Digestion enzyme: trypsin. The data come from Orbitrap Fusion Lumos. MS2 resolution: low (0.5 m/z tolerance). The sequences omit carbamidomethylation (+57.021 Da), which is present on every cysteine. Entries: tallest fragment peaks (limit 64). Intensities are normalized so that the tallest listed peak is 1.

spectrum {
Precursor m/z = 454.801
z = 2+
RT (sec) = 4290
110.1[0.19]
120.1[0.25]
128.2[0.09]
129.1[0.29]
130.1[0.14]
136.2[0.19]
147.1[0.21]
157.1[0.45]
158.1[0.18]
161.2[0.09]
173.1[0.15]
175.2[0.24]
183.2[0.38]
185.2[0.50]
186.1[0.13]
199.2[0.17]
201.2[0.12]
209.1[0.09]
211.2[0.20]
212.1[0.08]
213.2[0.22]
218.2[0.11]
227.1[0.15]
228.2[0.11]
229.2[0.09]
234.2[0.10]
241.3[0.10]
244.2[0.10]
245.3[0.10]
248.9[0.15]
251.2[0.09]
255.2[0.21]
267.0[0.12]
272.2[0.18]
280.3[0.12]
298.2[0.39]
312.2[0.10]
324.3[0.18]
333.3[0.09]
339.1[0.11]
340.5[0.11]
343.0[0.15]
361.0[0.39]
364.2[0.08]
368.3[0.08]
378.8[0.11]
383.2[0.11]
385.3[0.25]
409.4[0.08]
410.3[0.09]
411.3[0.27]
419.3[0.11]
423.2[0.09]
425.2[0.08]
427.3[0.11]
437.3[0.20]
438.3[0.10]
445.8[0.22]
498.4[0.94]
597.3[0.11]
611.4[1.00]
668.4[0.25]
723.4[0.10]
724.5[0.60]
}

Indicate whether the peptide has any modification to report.
No, there is none to report.

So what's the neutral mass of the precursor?
907.587 Da, where the mass equals 2 times (m/z − 1.00728).

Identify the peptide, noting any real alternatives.
SPLLLIPR
Assignment confidence: 99%
Alternatives: n/a

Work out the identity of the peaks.
ion	m/z
y1	175.2
y2	272.2
y3	385.3
y4	498.4
y5	611.4
y6	724.5
b2	185.2
b3	298.2
b4	411.3
a2	157.1
parent-H2O(2+)	445.8

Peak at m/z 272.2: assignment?
m/z 272.2 is due to y2, that is, the last 2 residues (PR), charge 1+.

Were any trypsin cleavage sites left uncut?
Missed cleavages: none.

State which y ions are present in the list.
y1, y2, y3, y4, y5 and y6.

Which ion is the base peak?
m/z 611.4 is due to y5, that is, the last 5 residues (LLIPR), charge 1+.